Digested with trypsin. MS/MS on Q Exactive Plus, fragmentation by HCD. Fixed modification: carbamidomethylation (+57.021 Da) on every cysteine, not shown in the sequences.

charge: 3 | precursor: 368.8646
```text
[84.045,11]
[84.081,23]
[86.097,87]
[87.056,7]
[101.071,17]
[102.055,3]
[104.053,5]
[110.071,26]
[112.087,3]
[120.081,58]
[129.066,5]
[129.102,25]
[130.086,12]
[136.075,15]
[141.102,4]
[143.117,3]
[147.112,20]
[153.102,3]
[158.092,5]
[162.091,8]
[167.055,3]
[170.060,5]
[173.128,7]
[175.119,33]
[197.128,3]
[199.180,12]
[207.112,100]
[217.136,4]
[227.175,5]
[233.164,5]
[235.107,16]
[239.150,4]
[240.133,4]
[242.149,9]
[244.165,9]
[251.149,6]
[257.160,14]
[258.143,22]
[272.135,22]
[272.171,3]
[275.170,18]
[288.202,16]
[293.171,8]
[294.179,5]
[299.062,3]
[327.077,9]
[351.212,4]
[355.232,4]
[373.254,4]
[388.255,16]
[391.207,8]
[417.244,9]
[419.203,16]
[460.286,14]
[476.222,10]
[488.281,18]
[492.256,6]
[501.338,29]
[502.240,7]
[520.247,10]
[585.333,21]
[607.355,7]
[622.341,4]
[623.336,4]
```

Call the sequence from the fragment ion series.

Precursor neutral mass is 1103.572 Da (m/z 368.8646, charge state 3+).

y fragments, read from the C-terminus, starting with one water and one proton (19.018):
y1 175.119: +156.101 = R
y2 288.202: +113.083 = L/I
y3 417.244: +129.042 = E
y4 488.281: +71.037 = A
y5 585.333: +97.052 = P
MH+ exceeds the last y ion by 519.25, corresponding to an unread stretch

With a proton (1.007) as the starting point, the b ladder from the N-terminus reads:
b2 272.135: +271.128 = perhaps D + R (order unknown)
b3 419.203: +147.068 = F
b4 520.247: +101.044 = T

Combined: [gap 271.128]FTPAELR. These steps give only the mass of each gap. Leu and Ile weigh the same, so both are written L.

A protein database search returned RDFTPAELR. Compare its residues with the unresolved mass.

271.128 = RD (calculated 271.128)
Peptide mass: 1103.572 Da (calculated).

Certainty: 99%
Fragment annotation: 84.045 Imm-E-H2O, 86.097 Imm-L/I, 102.055 Imm-E, 112.087 Imm-R-NH3, 120.081 Imm-F, 158.092 y1-NH3, 175.119 y1, 272.135 b2, 288.202 y2, 293.171 y5²⁺, 391.207 a3, 417.244 y3, 419.203 b3, 488.281 y4, 492.256 a4, 502.240 b4-H2O, 520.247 b4, 585.333 y5